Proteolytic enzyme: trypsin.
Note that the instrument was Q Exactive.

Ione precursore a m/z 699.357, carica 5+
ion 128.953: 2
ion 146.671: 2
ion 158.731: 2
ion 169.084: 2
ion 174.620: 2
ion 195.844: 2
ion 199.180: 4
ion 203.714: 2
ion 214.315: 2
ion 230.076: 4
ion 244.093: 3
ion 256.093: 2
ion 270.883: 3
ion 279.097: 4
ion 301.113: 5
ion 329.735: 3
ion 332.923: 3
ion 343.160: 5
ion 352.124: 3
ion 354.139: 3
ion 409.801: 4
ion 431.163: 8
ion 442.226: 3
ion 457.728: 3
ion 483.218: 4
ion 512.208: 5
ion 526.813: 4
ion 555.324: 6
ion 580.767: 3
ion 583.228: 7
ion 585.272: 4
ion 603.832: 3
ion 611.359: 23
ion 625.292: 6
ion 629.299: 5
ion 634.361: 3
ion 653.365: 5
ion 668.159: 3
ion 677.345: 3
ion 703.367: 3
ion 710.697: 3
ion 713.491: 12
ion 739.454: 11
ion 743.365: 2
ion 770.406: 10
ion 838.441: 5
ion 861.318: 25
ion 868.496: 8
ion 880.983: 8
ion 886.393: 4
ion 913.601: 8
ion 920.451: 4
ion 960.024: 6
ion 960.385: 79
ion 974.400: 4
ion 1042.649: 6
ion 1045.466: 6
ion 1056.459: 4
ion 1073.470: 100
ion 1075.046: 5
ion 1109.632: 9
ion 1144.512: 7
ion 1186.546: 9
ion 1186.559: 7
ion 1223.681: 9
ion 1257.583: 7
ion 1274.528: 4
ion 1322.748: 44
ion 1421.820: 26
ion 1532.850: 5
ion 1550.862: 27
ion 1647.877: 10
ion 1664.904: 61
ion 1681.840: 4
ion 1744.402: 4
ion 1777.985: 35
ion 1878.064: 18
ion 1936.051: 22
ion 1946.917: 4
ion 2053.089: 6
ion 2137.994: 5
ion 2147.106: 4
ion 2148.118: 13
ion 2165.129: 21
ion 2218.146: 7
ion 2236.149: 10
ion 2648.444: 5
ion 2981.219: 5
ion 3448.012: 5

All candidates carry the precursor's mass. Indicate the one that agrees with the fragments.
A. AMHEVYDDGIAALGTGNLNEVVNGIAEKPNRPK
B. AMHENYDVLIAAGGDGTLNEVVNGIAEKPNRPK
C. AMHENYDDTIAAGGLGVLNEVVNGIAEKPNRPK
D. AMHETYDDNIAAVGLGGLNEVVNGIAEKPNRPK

B - AMHENYDVLIAAGGDGTLNEVVNGIAEKPNRPK. Count of matched b and y ions: 12 for A, 24 for B, 15 for C and 12 for D.

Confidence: secure
Fragment assignments: {"611.359": "y5", "739.454": "y6", "868.496": "y7", "526.813": "y9^2", "1109.632": "y10", "555.324": "y10^2", "1223.681": "y11", "1322.748": "y12", "1421.820": "y13", "1550.862": "y14", "1664.904": "y15", "1777.985": "y16", "1936.051": "y18", "703.367": "y20^3", "2165.129": "y21", "2236.149": "y22", "583.228": "b5", "861.318": "b7", "431.163": "b7^2", "960.385": "b8", "1073.470": "b9", "1186.559": "b10", "1257.583": "b11", "629.299": "b11^2", "603.832": "y11-NH3^2", "653.365": "y12-NH3^2", "1532.850": "y14-H2O", "1647.877": "y15-NH3", "880.983": "y16-NH3^2", "960.024": "y18-NH3^2", "2147.106": "y21-H2O", "2218.146": "y22-H2O", "585.272": "b10-NH3^2", "230.076": "internal GGD", "244.093": "internal EN", "279.097": "internal YD", "301.113": "internal AGGD", "343.160": "internal NEV", "442.226": "internal NEVV"}